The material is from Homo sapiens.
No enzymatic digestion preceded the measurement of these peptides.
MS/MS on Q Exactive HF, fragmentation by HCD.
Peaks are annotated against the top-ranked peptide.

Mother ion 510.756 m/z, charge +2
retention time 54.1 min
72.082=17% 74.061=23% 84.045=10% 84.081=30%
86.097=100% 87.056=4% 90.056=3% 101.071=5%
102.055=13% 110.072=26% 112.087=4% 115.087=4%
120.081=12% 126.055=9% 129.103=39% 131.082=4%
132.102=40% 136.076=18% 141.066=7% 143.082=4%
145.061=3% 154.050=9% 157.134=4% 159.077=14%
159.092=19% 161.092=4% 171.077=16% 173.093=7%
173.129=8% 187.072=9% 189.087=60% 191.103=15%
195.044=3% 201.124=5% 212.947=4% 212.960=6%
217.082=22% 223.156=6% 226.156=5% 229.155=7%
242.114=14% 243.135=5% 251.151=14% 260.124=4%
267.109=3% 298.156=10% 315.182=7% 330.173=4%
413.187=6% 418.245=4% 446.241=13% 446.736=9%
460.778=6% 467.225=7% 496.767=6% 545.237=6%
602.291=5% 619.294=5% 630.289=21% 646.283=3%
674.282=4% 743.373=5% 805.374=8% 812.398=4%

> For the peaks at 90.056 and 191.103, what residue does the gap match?
Observed difference: 101.047. Matching residue: threonine (T). Residue mass: 101.048.

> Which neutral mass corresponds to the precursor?
The value is 1019.497 Da, the product of (m/z − 1.00728) and 2.

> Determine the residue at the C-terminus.
Residue: alanine (A).

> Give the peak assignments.
74.061 → immonium T
84.045 → immonium E-H2O
86.097 → immonium L/I
90.056 → y1
102.055 → immonium E
110.072 → immonium H
136.076 → immonium Y
173.093 → y2-H2O
191.103 → y2
223.156 → a2
251.151 → b2
260.124 → y3-H2O
467.225 → b4
602.291 → a5
630.289 → b5
743.373 → b6
812.398 → b7-H2O

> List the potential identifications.
HLSEYISTA
P(correct): 0.90
Also possible: SLYHELSTA, 0.10
Different peptides fit this precursor.

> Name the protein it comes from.
RUN domain-containing protein 3B (RUNDC3B, Q96NL0), residues 154 to 162.

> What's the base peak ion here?
m/z 86.097 corresponds to immonium L/I, i.e. the immonium ion of leucine or isoleucine.

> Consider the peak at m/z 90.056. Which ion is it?
Ion: y1. m/z: 90.056. Corresponds to the last residue (A), charge 1+.